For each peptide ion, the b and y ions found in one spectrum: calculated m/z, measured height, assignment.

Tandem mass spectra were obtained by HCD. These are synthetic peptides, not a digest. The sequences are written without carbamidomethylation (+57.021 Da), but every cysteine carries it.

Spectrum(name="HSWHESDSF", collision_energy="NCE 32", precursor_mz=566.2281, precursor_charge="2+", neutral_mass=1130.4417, mz=np.array([166.0863, 225.0982, 253.1183, 274.6219, 339.1432, 382.6592, 411.1775, 440.1726, 483.6887, 548.2365, 584.2198, 677.2791, 721.2787, 764.3110, 879.3380, 907.3581, 966.3701, 994.3901]), intensity=np.array([5898, 3000, 4099, 1899, 3999, 3101, 2400, 10000, 5400, 3799, 500, 2100, 1400, 400, 1400, 900, 1000, 1899]), label=["y1", "b2", "y2", "b4^2+", "b5^2+", "b6^2+", "b3", "b7^2+", "b8^2+", "b4", "y5", "b5", "y6", "b6", "b7", "y7", "b8", "y8"])

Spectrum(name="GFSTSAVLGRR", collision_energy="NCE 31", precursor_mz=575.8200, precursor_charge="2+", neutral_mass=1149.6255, mz=np.array([175.1190, 205.0972, 292.1292, 379.7352, 388.2415, 430.2591, 473.7751, 501.3256, 547.3093, 600.3940, 671.4311, 758.4631, 859.5108, 946.5428, 976.5211]), intensity=np.array([10000, 4500, 2800, 2400, 1700, 2400, 5098, 3000, 1200, 2600, 2100, 2100, 700, 2100, 3301]), label=["y1", "b2", "b3", "y7^2+", "y3", "y8^2+", "y9^2+", "y4", "y10^2+", "y5", "y6", "y7", "y8", "y9", "b10"])

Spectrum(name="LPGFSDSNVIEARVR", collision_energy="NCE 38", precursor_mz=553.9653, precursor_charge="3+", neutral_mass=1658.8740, mz=np.array([175.1190, 211.1441, 251.1664, 268.1656, 274.1874, 372.2298, 421.7640, 478.7854, 501.3256, 522.3015, 579.8149, 623.3309, 630.3682, 696.8651, 725.3759, 743.4523, 773.9023, 842.5207, 956.5636, 1043.5956]), intensity=np.array([1200, 400, 700, 300, 300, 200, 300, 300, 1000, 5000, 1100, 3501, 600, 3000, 10000, 800, 1400, 200, 100, 200]), label=["y1", "b2", "y4^2+", "b3", "y2", "y6^2+", "y7^2+", "y8^2+", "y4", "y9^2+", "y10^2+", "y11^2+", "y5", "y12^2+", "y13^2+", "y6", "y14^2+", "y7", "y8", "y9"])

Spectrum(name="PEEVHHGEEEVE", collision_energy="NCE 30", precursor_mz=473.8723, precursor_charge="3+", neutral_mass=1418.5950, mz=np.array([148.0604, 227.1026, 247.1288, 356.1452, 365.1694, 393.6801, 455.2137, 458.2014, 522.7227, 587.2440, 592.2725, 636.7782, 729.3315, 786.3529, 915.3955, 1044.4381, 1173.4807]), intensity=np.array([8398, 1100, 700, 900, 200, 200, 300, 1600, 4500, 10000, 600, 500, 500, 100, 300, 400, 900]), label=["y1", "b2", "y2", "b3", "b6^2+", "b7^2+", "b4", "b8^2+", "b9^2+", "b10^2+", "b5", "b11^2+", "b6", "b7", "b8", "b9", "b10"])

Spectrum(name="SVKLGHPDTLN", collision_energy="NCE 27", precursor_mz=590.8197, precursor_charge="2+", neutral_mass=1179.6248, mz=np.array([133.0608, 187.1077, 246.1448, 428.2867, 468.2509, 485.3082, 497.7694, 524.7929, 559.2722, 622.3671, 696.3311, 753.3526, 834.4468, 866.4366, 935.4945, 994.5316, 1048.5786]), intensity=np.array([9414, 4119, 2942, 3530, 3530, 1177, 8237, 7646, 10000, 10000, 1177, 3530, 1765, 5293, 1765, 4707, 2942]), label=["y1", "b2", "y2", "b4", "b9^2+", "b5", "y9^2+", "b10^2+", "y5", "b6", "y6", "y7", "b8", "y8", "b9", "y9", "b10"])